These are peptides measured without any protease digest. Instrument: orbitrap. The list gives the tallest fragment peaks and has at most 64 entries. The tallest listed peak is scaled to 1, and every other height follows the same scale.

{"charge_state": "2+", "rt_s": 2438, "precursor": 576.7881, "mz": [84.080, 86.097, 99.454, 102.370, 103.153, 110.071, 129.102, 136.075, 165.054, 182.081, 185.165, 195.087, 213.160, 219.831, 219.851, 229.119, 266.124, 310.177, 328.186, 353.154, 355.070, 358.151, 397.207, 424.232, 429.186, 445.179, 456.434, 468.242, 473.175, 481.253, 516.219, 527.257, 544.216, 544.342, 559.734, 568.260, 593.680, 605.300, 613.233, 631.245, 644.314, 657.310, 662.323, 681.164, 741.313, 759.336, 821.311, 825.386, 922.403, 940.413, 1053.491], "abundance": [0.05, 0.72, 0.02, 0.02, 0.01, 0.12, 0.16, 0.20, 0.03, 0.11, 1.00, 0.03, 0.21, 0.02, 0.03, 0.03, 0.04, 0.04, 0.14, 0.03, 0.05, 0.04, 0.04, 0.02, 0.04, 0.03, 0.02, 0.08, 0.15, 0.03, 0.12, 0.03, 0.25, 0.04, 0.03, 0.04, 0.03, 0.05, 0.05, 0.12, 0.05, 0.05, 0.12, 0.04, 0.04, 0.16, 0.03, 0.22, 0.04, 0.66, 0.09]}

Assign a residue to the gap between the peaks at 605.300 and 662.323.
Gap of 57.023 observed, consistent with residue mass 57.021 for glycine (G).

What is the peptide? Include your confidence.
{"VIDYGHASKY": "99%"}

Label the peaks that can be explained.
84.080 -> imm(K-NH3) | 86.097 -> imm(L/I) | 110.071 -> imm(H) | 136.075 -> imm(Y) | 182.081 -> y1 | 185.165 -> a2 | 195.087 -> int. GH | 213.160 -> b2 | 229.119 -> int. ID | 266.124 -> int. GHA | 310.177 -> y2 | 328.186 -> b3 | 353.154 -> int. GHAS | 358.151 -> int. YGH | 397.207 -> y3 | 429.186 -> int. YGHA | 468.242 -> y4 | 473.175 -> int. DYGH | 527.257 -> y9++ | 605.300 -> y5 | 644.314 -> y6-H2O | 662.323 -> y6 | 825.386 -> y7 | 922.403 -> y8-H2O | 940.413 -> y8 | 1053.491 -> y9

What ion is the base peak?
m/z 185.165 is labelled a2, which refers to the first 2 residues (VI), charge 1+, minus CO.